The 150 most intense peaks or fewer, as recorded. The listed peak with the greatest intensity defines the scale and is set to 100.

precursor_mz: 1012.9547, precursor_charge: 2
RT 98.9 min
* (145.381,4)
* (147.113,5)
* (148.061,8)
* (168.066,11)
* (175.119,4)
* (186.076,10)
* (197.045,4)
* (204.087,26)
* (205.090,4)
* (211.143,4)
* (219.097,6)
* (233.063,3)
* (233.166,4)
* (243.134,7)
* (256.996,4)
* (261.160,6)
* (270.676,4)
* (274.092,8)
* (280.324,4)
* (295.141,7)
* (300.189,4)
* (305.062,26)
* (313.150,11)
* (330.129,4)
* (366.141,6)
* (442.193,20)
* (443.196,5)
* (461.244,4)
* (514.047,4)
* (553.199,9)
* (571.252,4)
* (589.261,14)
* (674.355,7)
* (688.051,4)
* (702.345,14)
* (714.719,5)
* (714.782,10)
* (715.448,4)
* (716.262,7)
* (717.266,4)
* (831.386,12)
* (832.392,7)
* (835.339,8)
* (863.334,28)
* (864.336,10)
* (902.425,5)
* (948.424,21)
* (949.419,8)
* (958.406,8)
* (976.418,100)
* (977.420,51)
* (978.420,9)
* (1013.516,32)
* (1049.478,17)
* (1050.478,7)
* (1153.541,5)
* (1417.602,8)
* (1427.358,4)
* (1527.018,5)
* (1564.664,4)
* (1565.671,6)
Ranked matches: {"HGAGDDYFIPSQEFLEAE": "90%"}
Theoretical neutral mass: 2023.8800 Da; Precursor error: +7.4 ppm; Bond coverage: 8 of 17; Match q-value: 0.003; From protein: SPARC-like protein 1 (Sparcl1, P70663); Location: 343-360; Precursor neutral mass: 2023.895 Da; Cleavage: one end was not made by the enzyme
Fragment annotation:
b9	976.418
b9 13C	977.420
b8	863.334
a9	948.424
int. PSQE	442.193
y9	1049.478
int. PSQEFL	702.345
int. PSQEF	589.261
int. PSQ	313.150
b8 13C	864.336
b6	553.199
b9 13C2	978.420
y1	148.061
a8	835.339
b9-H2O	958.406
b13	1417.602
b7	716.262
y9 13C	1050.478
int. PSQ-H2O	295.141
y2	219.097
b14 13C	1565.671
int. PSQE 13C	443.196
b7 13C	717.266
y3-H2O	330.129
b14	1564.664

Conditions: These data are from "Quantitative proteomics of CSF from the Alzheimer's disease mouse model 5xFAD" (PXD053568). Sample source (organism): Mus musculus. Experimental condition: material: cerebrospinal fluid. The protease used was trypsin. Fragment spectra were generated by HCD and measured on Q Exactive HF.